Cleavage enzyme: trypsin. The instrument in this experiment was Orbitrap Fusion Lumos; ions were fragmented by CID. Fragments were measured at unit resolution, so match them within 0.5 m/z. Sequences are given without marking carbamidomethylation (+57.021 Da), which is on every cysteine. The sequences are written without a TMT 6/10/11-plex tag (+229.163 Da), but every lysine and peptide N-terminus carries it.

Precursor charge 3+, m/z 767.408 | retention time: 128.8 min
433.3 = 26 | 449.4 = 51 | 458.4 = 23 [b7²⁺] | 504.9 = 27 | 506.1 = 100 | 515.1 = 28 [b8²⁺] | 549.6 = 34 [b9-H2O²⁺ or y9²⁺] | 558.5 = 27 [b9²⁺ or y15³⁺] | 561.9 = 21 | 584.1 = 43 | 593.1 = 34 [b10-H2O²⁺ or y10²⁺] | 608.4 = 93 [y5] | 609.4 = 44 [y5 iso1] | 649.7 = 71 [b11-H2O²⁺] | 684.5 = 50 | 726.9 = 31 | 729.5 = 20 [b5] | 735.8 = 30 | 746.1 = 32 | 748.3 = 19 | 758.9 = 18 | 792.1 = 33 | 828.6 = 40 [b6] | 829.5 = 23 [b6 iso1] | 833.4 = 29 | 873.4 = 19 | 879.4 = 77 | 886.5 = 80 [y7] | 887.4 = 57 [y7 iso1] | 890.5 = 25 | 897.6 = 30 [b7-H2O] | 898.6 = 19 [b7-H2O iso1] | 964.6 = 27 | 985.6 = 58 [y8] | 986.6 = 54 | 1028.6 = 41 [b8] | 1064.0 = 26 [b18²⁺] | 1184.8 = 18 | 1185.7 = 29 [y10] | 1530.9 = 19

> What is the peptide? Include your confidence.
{"PTEATVSLSSLVDYPHQAR": "99%"}